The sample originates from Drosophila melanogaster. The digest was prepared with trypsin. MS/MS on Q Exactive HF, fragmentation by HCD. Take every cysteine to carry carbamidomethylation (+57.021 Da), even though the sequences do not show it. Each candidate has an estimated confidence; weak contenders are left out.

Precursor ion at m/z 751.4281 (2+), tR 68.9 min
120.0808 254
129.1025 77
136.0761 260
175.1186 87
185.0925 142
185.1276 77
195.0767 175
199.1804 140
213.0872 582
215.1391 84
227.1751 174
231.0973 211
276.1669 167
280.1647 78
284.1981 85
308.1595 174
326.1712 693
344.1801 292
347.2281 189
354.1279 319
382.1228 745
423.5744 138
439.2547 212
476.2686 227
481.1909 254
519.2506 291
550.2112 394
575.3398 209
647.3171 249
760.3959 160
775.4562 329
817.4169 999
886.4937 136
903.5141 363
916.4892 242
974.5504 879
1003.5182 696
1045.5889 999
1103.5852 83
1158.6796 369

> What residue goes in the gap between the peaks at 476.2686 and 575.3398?
gap=99.0712; residue=valine (V); residue mass=99.0684

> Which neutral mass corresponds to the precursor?
The neutral mass is 1500.842 Da, from (m/z − 1.00728) × 2.

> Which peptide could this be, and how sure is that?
{"ETLLAAQSIVESLK": "99%"}

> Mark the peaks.
1045.5889 (y10); 974.5504 (y9); 326.1712 (b3-H2O); 213.0872 (b2-H2O); 1158.6796 (y11); 903.5141 (y8); 775.4562 (y7); 344.1801 (b3); 476.2686 (y4); 439.2547 (b4-H2O); 231.0973 (b2); 575.3398 (y5); 347.2281 (y3); 227.1751 (internal LL); 199.1804 (internal LL-CO); 886.4937 (y8-NH3); 215.1391 (internal TL); 185.1276 (internal LA); 129.1025 (y1-H2O)

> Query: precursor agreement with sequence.
The theoretical m/z is 751.4272, which gives an error of +1.1 ppm.

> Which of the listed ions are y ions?
y3, y4, y5, y7, y8, y9, y10 and y11.

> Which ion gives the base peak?
At m/z 1045.5889 the ion is y10, which denotes the last 10 residues (AAQSIVESLK), charge 1+.